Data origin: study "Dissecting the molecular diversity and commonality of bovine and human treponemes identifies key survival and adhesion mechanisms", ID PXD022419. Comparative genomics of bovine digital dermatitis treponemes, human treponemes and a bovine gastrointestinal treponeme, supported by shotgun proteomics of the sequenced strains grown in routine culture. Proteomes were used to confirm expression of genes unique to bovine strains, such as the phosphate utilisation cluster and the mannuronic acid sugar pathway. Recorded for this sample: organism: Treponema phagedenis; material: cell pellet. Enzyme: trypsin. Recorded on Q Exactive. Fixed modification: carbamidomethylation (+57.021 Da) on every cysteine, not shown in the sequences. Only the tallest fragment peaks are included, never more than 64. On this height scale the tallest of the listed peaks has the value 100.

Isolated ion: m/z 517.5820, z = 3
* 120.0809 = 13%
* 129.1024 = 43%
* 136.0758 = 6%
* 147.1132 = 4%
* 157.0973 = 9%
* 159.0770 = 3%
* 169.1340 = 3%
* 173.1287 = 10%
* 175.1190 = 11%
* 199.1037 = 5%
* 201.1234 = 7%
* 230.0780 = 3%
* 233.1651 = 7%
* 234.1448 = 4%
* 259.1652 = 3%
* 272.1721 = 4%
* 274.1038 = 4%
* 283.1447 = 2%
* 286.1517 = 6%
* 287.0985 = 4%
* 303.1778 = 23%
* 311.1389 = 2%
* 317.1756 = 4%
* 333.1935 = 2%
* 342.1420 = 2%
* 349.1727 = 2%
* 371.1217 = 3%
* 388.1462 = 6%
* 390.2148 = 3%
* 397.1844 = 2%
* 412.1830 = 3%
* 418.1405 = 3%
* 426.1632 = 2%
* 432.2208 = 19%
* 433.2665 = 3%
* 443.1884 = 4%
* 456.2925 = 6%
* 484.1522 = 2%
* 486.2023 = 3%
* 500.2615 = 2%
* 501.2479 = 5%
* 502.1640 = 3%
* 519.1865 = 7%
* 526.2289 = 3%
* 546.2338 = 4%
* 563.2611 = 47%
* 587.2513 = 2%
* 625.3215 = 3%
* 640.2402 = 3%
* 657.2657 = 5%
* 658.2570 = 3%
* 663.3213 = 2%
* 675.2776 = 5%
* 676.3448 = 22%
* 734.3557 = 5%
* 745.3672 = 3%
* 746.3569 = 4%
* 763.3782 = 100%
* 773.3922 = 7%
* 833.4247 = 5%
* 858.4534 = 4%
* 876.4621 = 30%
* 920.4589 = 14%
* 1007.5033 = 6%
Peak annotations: y1 +R at 175.1190, y2 +Q at 303.1778, y3 +E at 432.2208, y4 +M at 563.2611, y5 +L at 676.3448, y6 +S at 763.3782, y7 +L at 876.4621, y8 +M at 1007.5033, b2 +GV at 157.0973, b7 at 675.2776, y2-NH3 at 286.1517, y4-NH3 at 546.2338, y6-H2O at 745.3672, y6-NH3 at 746.3569, y7-H2O at 858.4534, b5-H2O at 412.1830, b6-H2O at 526.2289, b7-H2O at 657.2657, b7-NH3 at 658.2570, a2 at 129.1024, int. TG at 159.0770, int. VT-CO at 173.1287, int. VT at 201.1234, int. DN at 230.0780, int. TGD at 274.1038, int. GDN at 287.0985, int. TGDN at 388.1462, int. GDNM at 418.1405
Ranking: {"GVTGDNMLSLMEQR": 0.85, "GVTGDNMISLMEQR": 0.10}
Mass alone cannot separate the I and L versions.
Modified residues: none
Elemental formula: C62H107N19O23S2
Precursor mass error: +0.8 ppm
Bonds covered: 9 of 13
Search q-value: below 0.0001
Residues whose order the peaks leave open: G1-V2, T3-N6